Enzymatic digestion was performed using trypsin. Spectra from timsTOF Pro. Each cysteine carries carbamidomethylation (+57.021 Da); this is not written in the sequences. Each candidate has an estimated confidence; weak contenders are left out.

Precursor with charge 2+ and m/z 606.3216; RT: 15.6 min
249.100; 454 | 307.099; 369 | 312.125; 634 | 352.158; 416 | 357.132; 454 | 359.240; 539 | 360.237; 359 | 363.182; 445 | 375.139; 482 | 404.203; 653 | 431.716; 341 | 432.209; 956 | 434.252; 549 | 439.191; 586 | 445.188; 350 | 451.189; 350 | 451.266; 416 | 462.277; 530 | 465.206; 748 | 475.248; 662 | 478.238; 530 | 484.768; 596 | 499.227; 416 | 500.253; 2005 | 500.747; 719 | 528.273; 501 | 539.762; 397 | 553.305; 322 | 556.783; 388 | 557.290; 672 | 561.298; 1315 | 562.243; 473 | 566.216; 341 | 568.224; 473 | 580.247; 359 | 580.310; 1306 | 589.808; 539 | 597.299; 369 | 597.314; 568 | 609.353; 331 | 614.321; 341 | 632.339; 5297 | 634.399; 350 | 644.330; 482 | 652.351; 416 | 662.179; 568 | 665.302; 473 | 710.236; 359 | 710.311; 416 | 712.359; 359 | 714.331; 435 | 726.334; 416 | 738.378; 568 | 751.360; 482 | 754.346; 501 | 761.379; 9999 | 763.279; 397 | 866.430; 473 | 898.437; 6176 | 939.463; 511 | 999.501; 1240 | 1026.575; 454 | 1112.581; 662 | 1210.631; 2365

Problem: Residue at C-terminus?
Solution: Arginine (R)

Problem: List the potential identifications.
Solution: {"VLTHEASDIAR": "99%"}

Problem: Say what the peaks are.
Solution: y3 at 359.240; y5 at 561.298; y6 at 632.339; y7 at 761.379; y8 at 898.437; y9²⁺ at 500.253; y10 at 1112.581; y10²⁺ at 556.783; b4 at 451.266; b5 at 580.310; b7 at 738.378; y6-H2O at 614.321; p-H2O²⁺ at 597.314; internal THEA at 439.191

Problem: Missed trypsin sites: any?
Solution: Zero missed sites.

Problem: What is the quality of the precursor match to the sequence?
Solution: Calc. m/z 606.3226, error -1.6 ppm.

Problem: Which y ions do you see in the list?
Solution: y3, y5, y6, y7, y8, y9 and y10.

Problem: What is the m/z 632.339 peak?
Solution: You are looking at y6 at m/z 632.339, which corresponds to the last 6 residues (ASDIAR), charge 1+.